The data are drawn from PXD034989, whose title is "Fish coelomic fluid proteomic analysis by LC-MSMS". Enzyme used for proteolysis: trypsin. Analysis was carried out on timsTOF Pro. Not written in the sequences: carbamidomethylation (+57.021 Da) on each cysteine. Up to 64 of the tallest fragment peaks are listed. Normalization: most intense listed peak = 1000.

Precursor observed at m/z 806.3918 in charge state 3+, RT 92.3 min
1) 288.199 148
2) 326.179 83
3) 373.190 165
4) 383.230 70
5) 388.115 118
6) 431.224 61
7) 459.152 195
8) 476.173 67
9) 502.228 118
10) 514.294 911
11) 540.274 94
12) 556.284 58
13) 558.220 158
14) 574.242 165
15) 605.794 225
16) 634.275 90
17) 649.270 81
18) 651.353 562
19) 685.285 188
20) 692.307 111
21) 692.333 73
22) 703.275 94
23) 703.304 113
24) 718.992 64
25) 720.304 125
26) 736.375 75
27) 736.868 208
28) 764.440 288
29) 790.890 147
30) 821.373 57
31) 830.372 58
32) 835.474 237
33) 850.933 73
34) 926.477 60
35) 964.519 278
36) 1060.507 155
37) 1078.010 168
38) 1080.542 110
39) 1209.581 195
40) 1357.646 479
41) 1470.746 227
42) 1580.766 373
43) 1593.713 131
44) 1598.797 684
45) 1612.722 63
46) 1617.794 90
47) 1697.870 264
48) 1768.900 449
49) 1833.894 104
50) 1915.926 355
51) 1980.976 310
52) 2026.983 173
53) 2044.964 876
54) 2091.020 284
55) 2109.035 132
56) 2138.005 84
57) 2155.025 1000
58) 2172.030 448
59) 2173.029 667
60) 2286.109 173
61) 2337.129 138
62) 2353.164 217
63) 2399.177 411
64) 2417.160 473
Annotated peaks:
288.199,y2
514.294,y4
651.353,y5
326.179,y5++
764.440,y6
835.474,y7
964.519,y8
540.274,y9++
605.794,y10++
1357.646,y11
1470.746,y12
1598.797,y13
1697.870,y14
1768.900,y15
1915.926,y16
2044.964,y17
2173.029,y18
2286.109,y19
373.190,b3
502.228,b4
649.270,b5
720.304,b6
1060.507,b9
1580.766,y13-H2O
790.890,y13-H2O++
1980.976,y17-CH4SO
2026.983,y17-H2O
2109.035,y18-CH4SO
2155.025,y18-H2O
1078.010,y18-H2O++
703.275,b6-NH3
692.307,a6
2417.160,parent
Top candidate: MIQEM[+15.9949]AVQLFMDEALHPELR [0.99]
Modified residues: oxidation on M5
Calculated monoisotopic mass: 2416.1589 Da
Error: -2.2 ppm
Matched intensity: 72%
Bonds covered: 17 of 19
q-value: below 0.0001
Order taken from the database: P17-E18, L19-R20